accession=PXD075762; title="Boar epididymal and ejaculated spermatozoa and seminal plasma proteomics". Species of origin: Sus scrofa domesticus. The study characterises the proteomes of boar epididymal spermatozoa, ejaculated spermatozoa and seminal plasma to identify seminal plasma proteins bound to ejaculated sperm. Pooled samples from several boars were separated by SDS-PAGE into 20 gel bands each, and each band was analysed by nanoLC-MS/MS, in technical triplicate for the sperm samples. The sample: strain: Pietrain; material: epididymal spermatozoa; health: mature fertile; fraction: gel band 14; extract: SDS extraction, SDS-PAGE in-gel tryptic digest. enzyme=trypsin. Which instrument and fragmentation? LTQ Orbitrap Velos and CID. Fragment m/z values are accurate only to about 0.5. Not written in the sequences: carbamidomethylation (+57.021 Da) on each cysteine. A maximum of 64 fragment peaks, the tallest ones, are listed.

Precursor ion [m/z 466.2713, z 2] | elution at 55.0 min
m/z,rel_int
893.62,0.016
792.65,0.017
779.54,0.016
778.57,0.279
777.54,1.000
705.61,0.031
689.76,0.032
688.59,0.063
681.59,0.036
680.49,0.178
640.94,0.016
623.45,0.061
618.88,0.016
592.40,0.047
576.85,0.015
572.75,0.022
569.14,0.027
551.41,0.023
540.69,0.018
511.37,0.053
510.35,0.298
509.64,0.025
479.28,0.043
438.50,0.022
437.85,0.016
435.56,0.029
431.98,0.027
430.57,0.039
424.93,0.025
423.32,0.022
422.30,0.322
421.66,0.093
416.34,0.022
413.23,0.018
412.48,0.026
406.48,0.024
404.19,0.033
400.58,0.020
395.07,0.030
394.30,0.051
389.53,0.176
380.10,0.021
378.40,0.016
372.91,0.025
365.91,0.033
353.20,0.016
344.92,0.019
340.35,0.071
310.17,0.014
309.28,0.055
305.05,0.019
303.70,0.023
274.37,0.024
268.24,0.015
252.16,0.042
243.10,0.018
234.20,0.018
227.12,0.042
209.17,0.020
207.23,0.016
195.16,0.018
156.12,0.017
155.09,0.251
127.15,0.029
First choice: GPPGLGLLHA
Certainty: 0.99
Alternative assignments: nothing close
Modifications: none | Elemental formula: C43H70N12O11 | Cleavages seen: 8 of 9 | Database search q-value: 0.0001 | Precursor neutral mass: 930.528 Da
Marked peaks: 127.15 = a2, 155.09 = b2, 227.12 = y2, 252.16 = b3, 309.28 = b4, 340.35 = y3, 389.53 = y8++, 394.30 = a5, 421.66 = b9++, 422.30 = b5, 423.32 = b5 iso1, 479.28 = b6, 510.35 = y5, 511.37 = y5 iso1, 592.40 = b7, 623.45 = y6, 680.49 = y7, 681.59 = y7 iso1, 705.61 = b8, 777.54 = y8, 778.57 = y8 iso1